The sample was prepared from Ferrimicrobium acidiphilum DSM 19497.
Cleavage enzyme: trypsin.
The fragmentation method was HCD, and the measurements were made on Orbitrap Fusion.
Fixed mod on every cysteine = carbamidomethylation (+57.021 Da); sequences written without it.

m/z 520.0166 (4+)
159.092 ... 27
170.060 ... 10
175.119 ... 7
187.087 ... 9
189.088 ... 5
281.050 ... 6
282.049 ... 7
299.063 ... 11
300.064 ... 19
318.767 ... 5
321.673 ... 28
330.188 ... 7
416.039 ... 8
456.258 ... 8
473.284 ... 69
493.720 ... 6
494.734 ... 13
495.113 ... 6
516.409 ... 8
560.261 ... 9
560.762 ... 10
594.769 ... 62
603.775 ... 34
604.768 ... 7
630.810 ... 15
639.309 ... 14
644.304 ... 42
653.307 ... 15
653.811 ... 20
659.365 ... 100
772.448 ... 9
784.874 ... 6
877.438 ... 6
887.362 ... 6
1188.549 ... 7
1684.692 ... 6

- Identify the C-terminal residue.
  It is arginine (R).

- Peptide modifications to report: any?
  None to report.

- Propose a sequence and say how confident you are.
  TSLPHWHEMSVIWGQLR [99%]

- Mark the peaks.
  Imm-W (159.09); y1 (175.12); b2 (189.09); y5-NH3²⁺ (321.67); y5²⁺ (330.19); y4-NH3 (456.26); y4 (473.28); b8²⁺ (494.73); b9²⁺ (560.26); b9²⁺+i (560.76); b10-H2O²⁺ (594.77); b10²⁺ (603.78); b11-H2O²⁺ (644.30); b11²⁺ (653.31); b11²⁺+i (653.81); y5 (659.37); y6 (772.45)